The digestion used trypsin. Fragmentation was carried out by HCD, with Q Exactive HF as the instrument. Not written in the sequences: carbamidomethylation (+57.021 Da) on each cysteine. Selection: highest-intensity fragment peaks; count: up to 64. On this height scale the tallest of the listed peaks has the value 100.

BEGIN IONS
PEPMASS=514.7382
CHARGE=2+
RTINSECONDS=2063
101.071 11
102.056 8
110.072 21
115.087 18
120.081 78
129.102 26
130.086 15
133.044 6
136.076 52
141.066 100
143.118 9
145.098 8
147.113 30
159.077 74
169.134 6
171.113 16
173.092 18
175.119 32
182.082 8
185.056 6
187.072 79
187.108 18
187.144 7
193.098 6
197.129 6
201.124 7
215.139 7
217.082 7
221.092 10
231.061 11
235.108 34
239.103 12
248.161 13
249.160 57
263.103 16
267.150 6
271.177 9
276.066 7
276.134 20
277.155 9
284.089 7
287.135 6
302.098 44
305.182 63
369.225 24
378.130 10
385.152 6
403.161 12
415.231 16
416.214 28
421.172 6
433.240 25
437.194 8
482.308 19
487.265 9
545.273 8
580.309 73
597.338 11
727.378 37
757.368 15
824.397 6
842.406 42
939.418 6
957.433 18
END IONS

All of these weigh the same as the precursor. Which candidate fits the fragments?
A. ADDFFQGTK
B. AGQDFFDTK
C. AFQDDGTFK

A.

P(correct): 99%
Peak annotations: y(1) = 147.11; y(2) = 248.16; y(3) = 305.18; y(4) = 433.24; y(5) = 580.31; y(6) = 727.38; y(7) = 842.41; y(8) = 957.43; b(2) = 187.07; b(3) = 302.10; y(1)-18 = 129.10; y(1)-17 = 130.09; y(4)-18 = 415.23; y(4)-17 = 416.21; y(7)-18 = 824.40; y(8)-18 = 939.42; b(3)-18 = 284.09; a(2) = 159.08; internal DD = 231.06; internal DF-28 = 235.11; internal DF = 263.10; internal FQ = 276.13; internal QGT = 287.14; internal DDF = 378.13; Imm-Q = 101.07; Imm-F = 120.08